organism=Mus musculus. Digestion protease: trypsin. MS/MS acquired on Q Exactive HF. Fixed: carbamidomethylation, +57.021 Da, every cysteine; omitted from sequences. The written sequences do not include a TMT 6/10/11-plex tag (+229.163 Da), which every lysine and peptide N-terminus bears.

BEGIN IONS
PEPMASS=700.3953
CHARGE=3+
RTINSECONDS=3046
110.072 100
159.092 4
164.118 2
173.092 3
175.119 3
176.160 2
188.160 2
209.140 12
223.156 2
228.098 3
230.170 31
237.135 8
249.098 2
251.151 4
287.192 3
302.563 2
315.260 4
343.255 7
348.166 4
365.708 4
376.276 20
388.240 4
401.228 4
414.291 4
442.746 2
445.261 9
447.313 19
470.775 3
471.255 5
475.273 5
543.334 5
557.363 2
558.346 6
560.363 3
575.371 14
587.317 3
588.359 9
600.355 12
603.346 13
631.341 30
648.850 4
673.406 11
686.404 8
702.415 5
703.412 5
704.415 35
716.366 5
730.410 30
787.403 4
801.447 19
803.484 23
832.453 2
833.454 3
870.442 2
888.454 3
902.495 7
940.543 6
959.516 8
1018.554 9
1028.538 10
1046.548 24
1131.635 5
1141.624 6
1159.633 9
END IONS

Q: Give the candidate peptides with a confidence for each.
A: GTGWVATGSLHVEQAK
ID confidence: almost certain, 99%

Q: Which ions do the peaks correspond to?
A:
* 110.07 = imm H
* 704.42 = y4
* 230.17 = intact tag
* 631.34 = b4
* 730.41 = b5
* 1046.55 = b9
* 803.48 = y5
* 376.28 = y1
* 801.45 = b6
* 447.31 = y2
* 575.37 = y3
* 603.35 = a4
* 209.14 = int. HV-28
* 1028.54 = b9-18
* 1159.63 = b10
* 1018.55 = a9
* 445.26 = b3
* 237.14 = int. HV
* 959.52 = b8
* 686.40 = y4-18
* 902.50 = b7
* 1141.62 = b10-18
* 940.54 = y6
* 558.35 = y3-17
* 1131.64 = a10
* 702.42 = a5
* 388.24 = b2
* 251.15 = int. LH
* 159.09 = imm W
* 648.85 = b11^2
* 287.19 = b1
* 173.09 = int. AT
* 470.78 = y6^2
* 223.16 = int. LH-28
* 557.36 = y3-18

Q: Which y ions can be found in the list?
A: y1, y2, y3, y4, y5 and y6.

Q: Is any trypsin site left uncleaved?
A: Missed cleavages: none.

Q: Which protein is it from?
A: Nebulin-related-anchoring protein (Nrap, Q80XB4), residues 932 to 947.